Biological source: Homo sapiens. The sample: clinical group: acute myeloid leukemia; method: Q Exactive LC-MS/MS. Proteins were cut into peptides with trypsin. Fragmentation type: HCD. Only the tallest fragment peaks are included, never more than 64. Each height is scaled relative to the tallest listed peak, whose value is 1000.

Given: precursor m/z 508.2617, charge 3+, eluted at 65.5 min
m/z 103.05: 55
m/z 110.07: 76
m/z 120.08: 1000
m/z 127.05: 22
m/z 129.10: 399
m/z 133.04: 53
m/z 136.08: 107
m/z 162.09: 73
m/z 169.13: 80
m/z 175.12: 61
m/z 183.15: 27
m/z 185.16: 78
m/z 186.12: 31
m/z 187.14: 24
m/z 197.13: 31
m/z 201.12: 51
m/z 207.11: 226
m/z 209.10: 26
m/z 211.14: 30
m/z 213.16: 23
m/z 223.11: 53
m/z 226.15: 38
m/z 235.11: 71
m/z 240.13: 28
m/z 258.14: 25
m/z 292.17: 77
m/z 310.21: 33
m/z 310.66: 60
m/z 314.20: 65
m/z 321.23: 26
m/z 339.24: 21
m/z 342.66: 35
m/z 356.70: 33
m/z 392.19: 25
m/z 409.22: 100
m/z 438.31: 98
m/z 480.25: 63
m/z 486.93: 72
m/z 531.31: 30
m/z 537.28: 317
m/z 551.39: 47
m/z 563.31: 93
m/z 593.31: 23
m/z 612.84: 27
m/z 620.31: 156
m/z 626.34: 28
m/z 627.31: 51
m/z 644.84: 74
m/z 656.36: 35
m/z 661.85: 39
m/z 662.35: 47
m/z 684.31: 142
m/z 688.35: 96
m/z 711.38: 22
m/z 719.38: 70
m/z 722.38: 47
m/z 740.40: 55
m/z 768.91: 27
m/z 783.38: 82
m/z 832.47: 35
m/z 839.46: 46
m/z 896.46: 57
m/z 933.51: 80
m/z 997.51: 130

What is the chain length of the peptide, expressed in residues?
Peptide length = 13 residues.

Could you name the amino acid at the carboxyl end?
Arginine (R).

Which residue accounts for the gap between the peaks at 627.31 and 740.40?
The gap is 113.09, which matches leucine or isoleucine (L/I), residue mass 113.08.

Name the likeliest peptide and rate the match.
FSYKTIVM[Oxidation]GASFR
Reliability: 99%

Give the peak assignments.
imm(F) = 120.08; imm(Y) = 136.08; y1 = 175.12; int(IV-CO) = 185.16; a2 = 207.11; int(IV) = 213.16; b2 = 235.11; int(YK) = 292.17; y6-CH4SO++ = 310.66; y6++ = 342.66; y7++ = 392.19; y3 = 409.22; y4 = 480.25; precursor-CH4SO+++ = 486.93; y10-CH4SO++ = 531.31; y5 = 537.28; y10++ = 563.31; y11-CH4SO++ = 612.84; y6-CH4SO = 620.31; b5 = 627.31; y11++ = 644.84; y12-CH4SO++ = 656.36; y6 = 684.31; y12++ = 688.35; y7-CH4SO = 719.38; b6-H2O = 722.38; b6 = 740.40; y7 = 783.38; y8-CH4SO = 832.47; b7 = 839.46; y8 = 896.46; y9-CH4SO = 933.51; y9 = 997.51

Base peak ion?
Assignment for m/z 120.08: imm(F), i.e. the immonium ion of phenylalanine.